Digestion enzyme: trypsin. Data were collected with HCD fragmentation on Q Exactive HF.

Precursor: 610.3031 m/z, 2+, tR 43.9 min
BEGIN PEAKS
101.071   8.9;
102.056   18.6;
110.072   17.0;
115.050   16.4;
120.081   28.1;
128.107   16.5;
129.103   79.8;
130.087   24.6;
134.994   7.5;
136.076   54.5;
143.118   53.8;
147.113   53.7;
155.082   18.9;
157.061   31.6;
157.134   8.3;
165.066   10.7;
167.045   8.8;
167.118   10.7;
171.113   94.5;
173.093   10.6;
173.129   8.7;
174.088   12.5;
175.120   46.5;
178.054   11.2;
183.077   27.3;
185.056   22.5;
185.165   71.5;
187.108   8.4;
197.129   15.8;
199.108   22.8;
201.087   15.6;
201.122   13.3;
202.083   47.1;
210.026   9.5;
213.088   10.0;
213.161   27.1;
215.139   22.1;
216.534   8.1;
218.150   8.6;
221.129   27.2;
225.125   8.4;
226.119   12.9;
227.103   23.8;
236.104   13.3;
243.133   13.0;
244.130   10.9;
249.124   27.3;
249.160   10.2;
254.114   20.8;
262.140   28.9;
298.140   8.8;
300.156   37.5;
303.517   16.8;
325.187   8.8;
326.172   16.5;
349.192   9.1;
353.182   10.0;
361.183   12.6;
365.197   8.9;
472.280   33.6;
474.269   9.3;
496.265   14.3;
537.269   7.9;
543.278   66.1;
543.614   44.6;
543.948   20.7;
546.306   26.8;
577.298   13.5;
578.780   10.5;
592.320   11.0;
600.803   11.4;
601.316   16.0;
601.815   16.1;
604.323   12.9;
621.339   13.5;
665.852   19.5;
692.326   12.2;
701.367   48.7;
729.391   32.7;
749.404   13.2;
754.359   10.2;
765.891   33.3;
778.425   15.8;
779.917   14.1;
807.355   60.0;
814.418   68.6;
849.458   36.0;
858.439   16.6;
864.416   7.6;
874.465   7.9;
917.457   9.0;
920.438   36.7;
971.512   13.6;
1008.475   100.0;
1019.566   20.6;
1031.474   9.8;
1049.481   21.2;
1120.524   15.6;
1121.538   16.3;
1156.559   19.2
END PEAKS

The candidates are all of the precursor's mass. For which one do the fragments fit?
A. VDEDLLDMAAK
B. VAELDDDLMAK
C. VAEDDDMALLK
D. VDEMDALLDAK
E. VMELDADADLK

B, that is, VAELDDDLMAK.

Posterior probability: 99%
Assigned peaks: 102.056 (E immonium) | 129.103 (y1-H2O) | 130.087 (y1-NH3) | 143.118 (a2) | 147.113 (y1) | 171.113 (b2) | 201.122 (y2-NH3) | 218.150 (y2) | 300.156 (b3) | 349.192 (y3) | 577.298 (y5) | 692.326 (y6) | 807.355 (y7) | 920.438 (y8) | 1031.474 (y9-H2O) | 1049.481 (y9) | 1120.524 (y10) | 1121.538 (y10 M+1)
Likely co-fragmented peptide: VLSGDQFIADR [z=2] - 175.120 (y1) | 213.161 (b2) | 361.183 (y3) | 474.269 (y4) | 621.339 (y5) | 864.416 (y7) | 1008.475 (y9)